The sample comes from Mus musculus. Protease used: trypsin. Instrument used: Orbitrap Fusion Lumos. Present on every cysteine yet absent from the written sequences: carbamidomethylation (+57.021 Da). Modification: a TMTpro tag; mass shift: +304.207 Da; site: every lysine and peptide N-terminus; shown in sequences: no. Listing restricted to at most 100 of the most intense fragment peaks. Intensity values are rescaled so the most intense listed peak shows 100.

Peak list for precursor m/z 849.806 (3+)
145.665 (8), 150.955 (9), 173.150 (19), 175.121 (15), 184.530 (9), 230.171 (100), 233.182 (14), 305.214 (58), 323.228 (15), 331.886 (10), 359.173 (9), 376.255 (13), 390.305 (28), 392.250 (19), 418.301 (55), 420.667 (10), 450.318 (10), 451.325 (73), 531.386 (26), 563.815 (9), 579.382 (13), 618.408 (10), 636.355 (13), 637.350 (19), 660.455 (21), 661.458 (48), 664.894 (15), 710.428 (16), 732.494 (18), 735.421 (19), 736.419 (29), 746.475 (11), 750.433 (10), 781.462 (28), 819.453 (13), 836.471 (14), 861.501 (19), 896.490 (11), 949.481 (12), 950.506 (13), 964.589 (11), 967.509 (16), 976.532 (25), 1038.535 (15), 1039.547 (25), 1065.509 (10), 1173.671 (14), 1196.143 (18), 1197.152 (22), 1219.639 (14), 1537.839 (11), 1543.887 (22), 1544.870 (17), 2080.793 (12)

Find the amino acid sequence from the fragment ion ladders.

The precursor's neutral mass is 2546.396 Da, given m/z 849.806 and charge 3+.

Here is the y series, read from the C-terminus and starting from water plus a proton (19.018):
y1 451.325: +432.307 = K(+304.21)
y2 579.382: +128.057 = Q
y3 710.428: +131.046 = M
y4 781.462: +71.034 = A
y5 896.490: +115.028 = D
Beyond the last y ion, up to the whole peptide (MH+): 1650.91 = a gap that this step does not resolve

The b ladder begins at 1.007 (a proton) and is read from the N-terminus:
b1 418.301: +417.294 = L/I with the terminal +304.21
b2 531.386: +113.085 = L/I
b3 618.408: +87.022 = S
b4 746.475: +128.067 = Q
b5 861.501: +115.026 = D
b6 976.532: +115.031 = D

From b 976.532, y 896.490 and the neutral mass: 675.39 = a gap that this step does not resolve

Together the steps give LLSQDD[675.39]DAMQK, with each open stretch written as its mass. I and L are not distinguished.

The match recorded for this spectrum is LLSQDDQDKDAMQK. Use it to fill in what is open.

QDK[+304.2071] weighs 675.388, for the gap of 675.39.
Whole peptide: calculated 2546.383 Da, measured 2546.396.

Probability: 0.99
Fragment ions: 305.214 [tag ion] | 390.305 [a1] | 418.301 [b1] | 451.325 [y1] | 531.386 [b2] | 579.382 [y2] | 618.408 [b3] | 664.894 [y6^2] | 710.428 [y3] | 746.475 [b4] | 781.462 [y4] | 861.501 [b5] | 896.490 [y5] | 976.532 [b6] | 1219.639 [b8]